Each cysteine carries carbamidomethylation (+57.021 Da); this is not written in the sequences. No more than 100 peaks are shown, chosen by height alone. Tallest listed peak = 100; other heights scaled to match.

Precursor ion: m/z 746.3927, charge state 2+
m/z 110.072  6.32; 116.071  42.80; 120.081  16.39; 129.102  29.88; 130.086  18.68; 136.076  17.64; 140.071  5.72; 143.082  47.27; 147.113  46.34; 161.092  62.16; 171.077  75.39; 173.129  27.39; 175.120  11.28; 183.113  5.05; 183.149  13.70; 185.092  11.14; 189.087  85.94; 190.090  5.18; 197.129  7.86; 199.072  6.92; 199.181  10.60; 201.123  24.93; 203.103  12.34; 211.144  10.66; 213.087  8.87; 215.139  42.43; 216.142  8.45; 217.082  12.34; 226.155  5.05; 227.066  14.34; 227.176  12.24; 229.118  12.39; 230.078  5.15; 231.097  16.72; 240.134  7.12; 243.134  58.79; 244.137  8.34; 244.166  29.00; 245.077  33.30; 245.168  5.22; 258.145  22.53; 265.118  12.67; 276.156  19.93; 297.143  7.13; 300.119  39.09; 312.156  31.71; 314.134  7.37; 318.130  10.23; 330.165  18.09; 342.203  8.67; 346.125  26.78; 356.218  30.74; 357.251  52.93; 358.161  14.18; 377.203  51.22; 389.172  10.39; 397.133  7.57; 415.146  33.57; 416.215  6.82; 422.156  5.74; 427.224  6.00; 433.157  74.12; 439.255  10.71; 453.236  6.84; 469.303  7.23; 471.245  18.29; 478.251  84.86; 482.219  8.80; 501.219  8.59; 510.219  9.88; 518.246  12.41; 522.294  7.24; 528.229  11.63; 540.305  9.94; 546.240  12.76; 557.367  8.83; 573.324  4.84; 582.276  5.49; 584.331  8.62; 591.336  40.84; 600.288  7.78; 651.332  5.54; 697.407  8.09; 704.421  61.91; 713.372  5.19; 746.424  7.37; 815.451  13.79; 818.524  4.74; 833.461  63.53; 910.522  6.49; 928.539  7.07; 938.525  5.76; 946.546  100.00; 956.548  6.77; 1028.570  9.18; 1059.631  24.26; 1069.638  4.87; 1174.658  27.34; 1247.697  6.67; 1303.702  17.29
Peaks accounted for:
ion	m/z
y(1) +K	147.11
y(2) +E	276.16
y(3) +T	377.20
y(4) +T	478.25
y(5) +L	591.34
y(6) +L	704.42
y(7) +E	833.46
y(8) +L	946.55
y(9) +I	1059.63
y(10) +D	1174.66
y(11) +E	1303.70
b(2) +ST	189.09
b(3) +E	318.13
b(4) +D	433.16
b(5) +I	546.24
y(1)-18	129.10
y(1)-17	130.09
y(2)-18	258.15
y(5)-18	573.32
y(7)-18	815.45
y(8)-18	928.54
b(2)-18	171.08
b(3)-18	300.12
b(4)-18	415.15
b(5)-18	528.23
a(2)	161.09
a(5)	518.25
int TT-18	185.09
int LT-18	197.13
int IL-28	199.18
int DI-28	201.12
int TT	203.10
int TE-18	213.09
int LT	215.14
int ED-28	217.08
int ED-18	227.07
int IL	227.18
int DI	229.12
int TE	231.10
int LE	243.13
int ED	245.08
int DIL	342.20
int TED	346.13
int ILE	356.22
int EDI	358.16
int ILEL	469.30
int EDIL	471.25
b(2) M+1	190.09
int LT M+1	216.14
int LE M+1	244.14
Sequences that fit:
1) STEDILELLTTEK (99%)
Modifications: none | Molecular formula: C64H110N14O26 | Monoisotopic mass: 1490.7716 Da | Mass error: -0.5 ppm | Cleavages seen: 11 of 12

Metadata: Species in the dataset: Spodoptera frugiperda and Trichoplusia ni. Recorded for this sample: strain: Sf21; material: cells; extract: tryptic peptides, high pH reversed-phase prefractionated; method: MaxQuant Andromeda peak list, HCD FTMS. The protease here was trypsin. The peak lists were processed by MaxQuant, which moves fragments of known charge to their 1+ m/z.